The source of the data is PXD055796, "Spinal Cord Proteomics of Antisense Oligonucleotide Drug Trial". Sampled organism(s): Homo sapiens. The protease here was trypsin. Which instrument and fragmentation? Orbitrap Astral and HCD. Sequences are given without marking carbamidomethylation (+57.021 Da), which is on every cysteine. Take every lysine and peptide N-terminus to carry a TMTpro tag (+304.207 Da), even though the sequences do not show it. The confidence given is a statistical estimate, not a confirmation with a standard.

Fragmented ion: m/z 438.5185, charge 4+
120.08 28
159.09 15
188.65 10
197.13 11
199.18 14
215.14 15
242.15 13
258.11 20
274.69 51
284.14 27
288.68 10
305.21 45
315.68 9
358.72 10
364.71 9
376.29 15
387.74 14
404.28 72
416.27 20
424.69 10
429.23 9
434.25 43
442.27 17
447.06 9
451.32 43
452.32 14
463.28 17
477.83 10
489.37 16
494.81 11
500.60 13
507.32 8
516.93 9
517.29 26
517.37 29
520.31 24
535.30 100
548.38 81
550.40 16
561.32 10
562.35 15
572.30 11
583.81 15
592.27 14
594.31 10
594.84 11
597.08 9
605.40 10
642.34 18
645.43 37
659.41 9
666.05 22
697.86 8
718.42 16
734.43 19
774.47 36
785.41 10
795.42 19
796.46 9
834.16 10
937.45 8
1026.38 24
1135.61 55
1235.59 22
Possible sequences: {"VLQEITSQPK": "99%"}
Elemental formula: C66[13C]14H137N15[15N]4O23; Theoretical neutral mass: 1750.0486 Da; Error: -2.1 ppm; Matched intensity: 36%; Backbone bonds with an ion: 6 of 9; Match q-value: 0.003; From protein: Cullin-associated NEDD8-dissociated protein 1 (CAND1, Q86VP6); Observed mass: 1750.045 Da; Specificity: one end was not made by the enzyme; Order not fixed by the main ion series: I5-Q8
Fragment assignments: {"451.32": "y1", "548.38": "y2", "274.69": "y2++", "404.28": "b1", "517.37": "b2", "645.43": "b3", "774.47": "b4", "659.41": "y3-NH3", "376.29": "a1", "489.37": "a2", "434.25": "precursor-NH3++++", "305.21": "cleaved tag"}